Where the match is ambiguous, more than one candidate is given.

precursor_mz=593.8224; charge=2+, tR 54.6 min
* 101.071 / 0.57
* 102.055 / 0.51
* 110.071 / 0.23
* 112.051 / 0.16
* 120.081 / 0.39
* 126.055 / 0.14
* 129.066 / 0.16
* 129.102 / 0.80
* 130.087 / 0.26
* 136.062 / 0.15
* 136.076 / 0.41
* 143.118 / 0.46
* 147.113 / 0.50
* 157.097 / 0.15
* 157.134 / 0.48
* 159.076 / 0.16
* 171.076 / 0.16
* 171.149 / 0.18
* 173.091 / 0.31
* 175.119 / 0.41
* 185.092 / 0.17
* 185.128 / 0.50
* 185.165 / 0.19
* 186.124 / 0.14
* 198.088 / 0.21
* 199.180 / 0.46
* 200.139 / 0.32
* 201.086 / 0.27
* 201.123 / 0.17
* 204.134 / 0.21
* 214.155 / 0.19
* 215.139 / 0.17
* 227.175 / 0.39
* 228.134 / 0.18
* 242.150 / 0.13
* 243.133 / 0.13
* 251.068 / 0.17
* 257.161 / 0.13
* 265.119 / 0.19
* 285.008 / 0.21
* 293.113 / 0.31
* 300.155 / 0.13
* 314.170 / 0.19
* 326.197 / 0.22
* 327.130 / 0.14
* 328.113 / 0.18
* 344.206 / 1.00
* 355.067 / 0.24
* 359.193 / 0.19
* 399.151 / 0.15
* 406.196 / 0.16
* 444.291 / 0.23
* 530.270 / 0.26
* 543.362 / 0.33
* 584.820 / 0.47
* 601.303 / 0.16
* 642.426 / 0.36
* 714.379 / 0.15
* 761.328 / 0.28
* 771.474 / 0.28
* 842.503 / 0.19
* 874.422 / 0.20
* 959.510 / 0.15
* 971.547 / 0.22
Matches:
1. QSEAEVVAVVR (0.99)
Precursor mass error: -4.3 ppm
Share of listed intensity explained: 26%
Cleavages seen: 7 of 10
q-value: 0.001
Species: Chlorella vulgaris
Peak assignments: a1 101.071; immonium E 102.055; y1 175.119; b2-H2O 198.088; y2-NH3 257.161; internal AEV 300.155; b3-H2O 327.130; b3-NH3 328.113; b4-NH3 399.151; y4 444.291; y5 543.362; precursor-H2O²⁺ 584.820; y6 642.426; y7 771.474; y8 842.503; y9 971.547

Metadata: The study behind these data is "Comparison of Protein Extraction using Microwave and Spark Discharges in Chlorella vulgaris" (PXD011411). The sample derives from Chlorella vulgaris. Conditions of this sample: material: whole cells; treatment: spark discharge; extract: pellet; time: directly processed. The digesting enzyme was trypsin. Instrument used: Q Exactive. Fragmentation used: HCD.